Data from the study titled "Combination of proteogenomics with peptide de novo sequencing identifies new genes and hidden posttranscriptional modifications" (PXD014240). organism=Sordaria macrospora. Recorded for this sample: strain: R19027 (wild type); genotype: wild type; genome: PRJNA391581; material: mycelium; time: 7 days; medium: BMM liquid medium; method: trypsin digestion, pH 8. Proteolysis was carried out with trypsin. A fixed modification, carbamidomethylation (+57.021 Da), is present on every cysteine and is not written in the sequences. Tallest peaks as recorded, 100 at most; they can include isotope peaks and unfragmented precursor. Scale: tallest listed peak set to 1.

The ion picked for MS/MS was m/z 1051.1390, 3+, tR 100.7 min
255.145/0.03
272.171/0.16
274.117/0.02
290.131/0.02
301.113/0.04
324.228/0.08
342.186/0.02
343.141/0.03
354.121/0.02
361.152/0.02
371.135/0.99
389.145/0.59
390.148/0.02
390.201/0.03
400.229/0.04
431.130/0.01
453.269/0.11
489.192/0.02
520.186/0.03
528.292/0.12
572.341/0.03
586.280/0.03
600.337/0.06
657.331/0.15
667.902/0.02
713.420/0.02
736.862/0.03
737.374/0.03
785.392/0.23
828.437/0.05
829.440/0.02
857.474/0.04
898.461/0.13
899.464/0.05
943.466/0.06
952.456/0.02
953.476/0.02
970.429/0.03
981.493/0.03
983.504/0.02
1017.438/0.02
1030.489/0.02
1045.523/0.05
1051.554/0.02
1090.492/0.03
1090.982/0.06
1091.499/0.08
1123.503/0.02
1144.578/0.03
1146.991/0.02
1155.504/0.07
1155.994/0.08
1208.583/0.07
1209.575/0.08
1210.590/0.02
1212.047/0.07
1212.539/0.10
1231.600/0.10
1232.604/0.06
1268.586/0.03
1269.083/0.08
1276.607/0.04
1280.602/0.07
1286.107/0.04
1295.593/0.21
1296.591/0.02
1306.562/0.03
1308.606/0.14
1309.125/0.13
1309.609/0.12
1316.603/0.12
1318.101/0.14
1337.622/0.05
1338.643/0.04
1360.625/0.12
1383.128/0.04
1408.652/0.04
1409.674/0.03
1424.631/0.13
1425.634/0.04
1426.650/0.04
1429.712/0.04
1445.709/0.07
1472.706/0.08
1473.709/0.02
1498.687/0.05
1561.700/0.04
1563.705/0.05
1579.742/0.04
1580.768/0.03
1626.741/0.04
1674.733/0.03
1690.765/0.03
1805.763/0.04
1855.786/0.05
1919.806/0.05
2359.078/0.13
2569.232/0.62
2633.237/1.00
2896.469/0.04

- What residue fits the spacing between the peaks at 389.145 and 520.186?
  A gap of 131.041 fits methionine (M), residue mass 131.040.

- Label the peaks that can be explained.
  y2	272.171
y3	400.229
y4	528.292
y5	657.331
y6	785.392
y7	898.461
y8	1045.523
y9	1208.583
y10	1295.593
y11	1424.631
y12	1561.700
y15	1919.806
y17^2+	1090.492
y21^2+	1316.603
b3	389.145
b4	520.186
y2-NH3	255.145
y9-CH4SO	1144.578
y10-CH4SO	1231.600
b3-H2O	371.135
a3	361.152
PII internal	324.228
MPI internal	342.186
IEF internal	390.201
PIIE internal	453.269
PIIEF internal	600.337
PIIEFL internal	713.420
b3 isotope	390.148
y7 isotope	899.464
y10-CH4SO isotope	1232.604
y10 isotope	1296.591
y11 isotope	1425.634

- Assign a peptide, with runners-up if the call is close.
    DSWMPIIEFLDDQHESYM(+15.99)LQEQQPR (prob. 99%)